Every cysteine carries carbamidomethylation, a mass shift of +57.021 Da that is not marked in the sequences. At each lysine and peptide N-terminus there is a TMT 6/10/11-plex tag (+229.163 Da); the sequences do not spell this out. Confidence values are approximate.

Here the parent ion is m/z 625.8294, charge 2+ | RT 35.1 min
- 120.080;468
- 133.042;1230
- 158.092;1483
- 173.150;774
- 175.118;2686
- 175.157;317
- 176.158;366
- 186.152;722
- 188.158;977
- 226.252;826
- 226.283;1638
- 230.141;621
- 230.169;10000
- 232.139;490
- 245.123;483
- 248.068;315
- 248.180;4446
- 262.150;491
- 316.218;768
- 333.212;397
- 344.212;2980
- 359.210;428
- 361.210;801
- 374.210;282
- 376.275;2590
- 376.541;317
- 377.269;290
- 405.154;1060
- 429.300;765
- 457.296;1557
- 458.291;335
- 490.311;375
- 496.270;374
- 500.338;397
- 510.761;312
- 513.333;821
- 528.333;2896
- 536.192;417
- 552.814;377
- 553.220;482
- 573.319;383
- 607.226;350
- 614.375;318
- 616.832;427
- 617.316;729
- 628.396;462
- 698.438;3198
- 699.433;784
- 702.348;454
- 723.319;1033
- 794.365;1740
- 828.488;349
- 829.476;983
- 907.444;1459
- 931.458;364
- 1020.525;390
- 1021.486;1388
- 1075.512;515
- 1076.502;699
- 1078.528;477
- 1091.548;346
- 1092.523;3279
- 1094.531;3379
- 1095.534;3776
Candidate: NLAVAMCSR
Chance of being right: 0.99
PTMs: only the fixed ones
Formula: C48[13C]4H92N15[15N]O15S2
Monoisotopic mass: 1249.6474 Da
Precursor error: -2.5 ppm
Share of listed intensity explained: 50%
Bond coverage: 7 of 8
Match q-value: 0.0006
Protein: Proteasome assembly chaperone 4 (PSMG4, Q5JS54)
Residues: 49-57
Organism: Homo sapiens
Residues the ladder does not order: V4-A5
Fragment ions:
230.169: tag ion
698.438: b5
344.212: b1
528.333: b3
175.118: y1
794.365: y7
457.296: b2
158.092: y1-NH3
907.444: y8
133.042: C(cam) immonium
405.154: y3-NH3
723.319: y6
829.476: b6
316.218: a1
429.300: a2
617.316: prec-NH3^2
262.150: y2
245.123: y2-NH3
553.220: y4
536.192: y4-NH3
500.338: a3
607.226: y5-NH3

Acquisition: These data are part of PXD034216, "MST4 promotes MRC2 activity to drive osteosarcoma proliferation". The origin of the sample is Homo sapiens. Experimental condition: strain: SaOS-2; material: osteosarcoma cells; tmt mix: MST4 overexpression and empty vector control, three replicates each. Proteins were digested with trypsin. Fragmentation by HCD; spectra measured on Orbitrap Fusion.